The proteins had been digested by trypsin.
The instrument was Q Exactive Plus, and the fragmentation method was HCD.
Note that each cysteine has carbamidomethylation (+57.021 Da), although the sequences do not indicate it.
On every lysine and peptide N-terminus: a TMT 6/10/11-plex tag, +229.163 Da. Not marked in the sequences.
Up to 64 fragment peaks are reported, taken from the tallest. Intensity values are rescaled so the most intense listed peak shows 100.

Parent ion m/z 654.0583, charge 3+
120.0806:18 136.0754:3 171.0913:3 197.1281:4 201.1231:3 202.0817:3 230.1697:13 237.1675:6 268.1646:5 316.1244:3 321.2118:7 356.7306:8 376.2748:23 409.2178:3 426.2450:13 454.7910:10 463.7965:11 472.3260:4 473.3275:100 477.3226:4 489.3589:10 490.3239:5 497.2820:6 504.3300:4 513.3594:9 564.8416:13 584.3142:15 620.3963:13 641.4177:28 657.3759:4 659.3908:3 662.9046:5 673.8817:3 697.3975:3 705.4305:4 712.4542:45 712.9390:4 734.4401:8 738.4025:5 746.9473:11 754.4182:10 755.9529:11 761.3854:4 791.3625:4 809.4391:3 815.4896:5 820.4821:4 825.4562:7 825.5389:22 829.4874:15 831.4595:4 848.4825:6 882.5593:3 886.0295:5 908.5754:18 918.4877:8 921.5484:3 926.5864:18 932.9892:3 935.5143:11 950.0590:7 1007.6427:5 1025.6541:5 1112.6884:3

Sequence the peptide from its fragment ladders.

For precursor m/z 654.0583 and charge 3+: neutral mass 1959.153 Da.

Series: y; read from: C-terminus; start: water plus a proton (19.018):
y1 376.2748: +357.2570 = K(+229.16)
y2 473.3275: +97.0527 = P
y3 620.3963: +147.0688 = F
y4 734.4401: +114.0438 = N
y5 848.4825: +114.0424 = N
y6 935.5143: +87.0318 = S
End of the y ladder to MH+: 1024.65 = an open gap

In the b series, reading runs from the N-terminus and begins at a proton (1.007):
b(n) 513.3594: +512.3521 = an open gap
b(n) 641.4177: +128.0583 = Q
b(n) 712.4542: +71.0365 = A
b(n) 825.5389: +113.0847 = L/I
b(n) 926.5864: +101.0475 = T
b(n) 1025.6541: +99.0677 = V
b(n) 1112.6884: +87.0343 = S

That gives [512.3521]QALTVSNNFPK; these steps do not settle the rest. Mass does not tell L from I, so L stands for either.

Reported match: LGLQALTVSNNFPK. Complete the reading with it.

512.3521 = [+229.1629]-LGL (calculated 512.353)
The whole peptide comes to 1959.156 Da, against 1959.153 measured.

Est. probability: 99%
Fragment assignments:
imm. F	120.0806
internal TV	201.1231
internal SN	202.0817
intact tag	230.1697
y2^2	237.1675
internal SNN	316.1244
y1	376.2748
y2	473.3275
b3	513.3594
y3	620.3963
b4	641.4177
b5	712.4542
y4	734.4401
b6	825.5389
y5-NH3	831.4595
y5	848.4825
b7-H2O	908.5754
y6-NH3	918.4877
b7	926.5864
y6	935.5143
b8-H2O	1007.6427
b8	1025.6541
b9	1112.6884